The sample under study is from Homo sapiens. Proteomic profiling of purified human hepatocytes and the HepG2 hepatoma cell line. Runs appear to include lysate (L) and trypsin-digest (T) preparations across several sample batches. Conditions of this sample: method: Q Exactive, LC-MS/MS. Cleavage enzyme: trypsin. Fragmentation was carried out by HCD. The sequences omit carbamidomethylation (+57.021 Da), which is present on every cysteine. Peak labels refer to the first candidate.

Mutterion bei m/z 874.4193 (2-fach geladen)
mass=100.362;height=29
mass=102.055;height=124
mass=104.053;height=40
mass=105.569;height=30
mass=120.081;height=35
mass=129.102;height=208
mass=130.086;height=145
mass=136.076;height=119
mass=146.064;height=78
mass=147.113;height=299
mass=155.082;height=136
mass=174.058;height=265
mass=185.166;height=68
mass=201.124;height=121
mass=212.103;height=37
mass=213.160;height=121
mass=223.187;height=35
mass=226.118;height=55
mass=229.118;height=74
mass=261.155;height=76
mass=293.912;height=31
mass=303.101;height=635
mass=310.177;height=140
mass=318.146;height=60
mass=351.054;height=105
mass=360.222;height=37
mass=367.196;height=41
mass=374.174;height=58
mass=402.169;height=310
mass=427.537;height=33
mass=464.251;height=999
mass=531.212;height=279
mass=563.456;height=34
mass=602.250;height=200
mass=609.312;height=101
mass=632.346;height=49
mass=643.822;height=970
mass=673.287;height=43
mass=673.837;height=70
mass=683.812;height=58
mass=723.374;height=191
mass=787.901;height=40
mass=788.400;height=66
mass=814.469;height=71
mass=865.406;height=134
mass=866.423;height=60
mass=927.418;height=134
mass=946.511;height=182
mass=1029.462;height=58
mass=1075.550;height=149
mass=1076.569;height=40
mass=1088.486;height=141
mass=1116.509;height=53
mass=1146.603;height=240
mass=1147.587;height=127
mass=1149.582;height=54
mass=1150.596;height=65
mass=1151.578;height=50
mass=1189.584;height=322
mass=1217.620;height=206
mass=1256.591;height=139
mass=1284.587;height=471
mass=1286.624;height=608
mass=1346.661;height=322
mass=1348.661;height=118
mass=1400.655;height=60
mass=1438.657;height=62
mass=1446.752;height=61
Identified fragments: 102.055 -> E immonium, 104.053 -> M immonium, 129.102 -> y1-H2O, 130.086 -> y1-NH3, 136.076 -> Y immonium, 146.064 -> a1, 147.113 -> y1, 155.082 -> int. PG, 174.058 -> b1, 201.124 -> int. EV-CO, 226.118 -> int. APG, 229.118 -> int. EV, 303.101 -> b2, 310.177 -> y2, 318.146 -> int. PGY, 367.196 -> y3, 374.174 -> a3, 402.169 -> b3, 464.251 -> y4, 531.212 -> b4, 602.250 -> b5, 609.312 -> y12^2+, 632.346 -> y6, 673.287 -> b6, 673.837 -> y13^2+, 723.374 -> y14^2+, 787.901 -> y15^2+, 788.400 -> y15^2+ 13C, 865.406 -> precursor-H2O^2+, 946.511 -> y9, 1029.462 -> b9, 1075.550 -> y10, 1116.509 -> b10, 1146.603 -> y11, 1217.620 -> y12, 1256.591 -> a12, 1284.587 -> b12, 1346.661 -> y13, 1438.657 -> b14
Interpretation: [Acetyl]-MEVEAAEARSPAPGYK
Assignment confidence: 99%
Mods: acetylation on the N-terminus; Calculated monoisotopic mass: 1746.8247 Da; Error: -0.4 ppm; Bond coverage: 13 of 15; Protein match: Zinc finger protein 668 (ZNF668, Q96K58); Species: Homo sapiens; Order not fixed by the main ion series: A8-R9, P11-A12